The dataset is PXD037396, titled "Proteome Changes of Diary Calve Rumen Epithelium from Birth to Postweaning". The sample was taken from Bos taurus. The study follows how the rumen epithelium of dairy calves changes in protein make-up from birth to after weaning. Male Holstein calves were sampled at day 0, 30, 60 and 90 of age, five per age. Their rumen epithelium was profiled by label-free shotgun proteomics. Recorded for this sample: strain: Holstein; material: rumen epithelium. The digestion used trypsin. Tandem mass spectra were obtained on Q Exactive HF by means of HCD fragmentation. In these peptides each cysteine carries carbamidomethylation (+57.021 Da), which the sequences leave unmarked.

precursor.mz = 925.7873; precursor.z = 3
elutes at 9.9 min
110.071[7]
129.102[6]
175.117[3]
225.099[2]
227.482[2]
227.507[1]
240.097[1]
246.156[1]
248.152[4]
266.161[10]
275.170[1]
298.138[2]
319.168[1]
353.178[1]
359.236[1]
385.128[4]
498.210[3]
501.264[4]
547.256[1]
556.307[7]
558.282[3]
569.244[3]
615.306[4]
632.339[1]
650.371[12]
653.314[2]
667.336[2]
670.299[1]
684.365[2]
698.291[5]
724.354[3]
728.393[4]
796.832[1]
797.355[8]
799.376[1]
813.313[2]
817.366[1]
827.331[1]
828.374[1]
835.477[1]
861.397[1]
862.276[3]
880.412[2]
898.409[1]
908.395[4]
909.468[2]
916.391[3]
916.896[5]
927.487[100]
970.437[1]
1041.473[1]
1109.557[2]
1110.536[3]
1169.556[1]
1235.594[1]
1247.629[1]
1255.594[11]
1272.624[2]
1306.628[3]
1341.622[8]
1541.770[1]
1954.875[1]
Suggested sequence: HKPEATTQEAAAAKPEATSGDQPPSAGK
Reliability: fairly confident, 90%
Chemical formula: C116H187N35O44 | Backbone bonds with an ion: 7 of 27 | Protein match: MYB binding protein 1a (MYBBP1A, E1BKX3) | Order taken from the database: H1-K2, P3-A12, P15-D21, P23-S25, A26-K28
Matched peaks: imm H at 110.071, y1-H2O+ at 129.102, b2-H2O+ at 248.152, b2+ at 266.161, y3+ at 275.170, PEA internal at 298.138, PPSA internal at 353.178, y6+ at 556.307, y7-NH3+ at 667.336, y7+ at 684.365, b22++ at 1110.536, b12+ at 1235.594, y26++ at 1255.594, b13+ at 1306.628, y14+ at 1341.622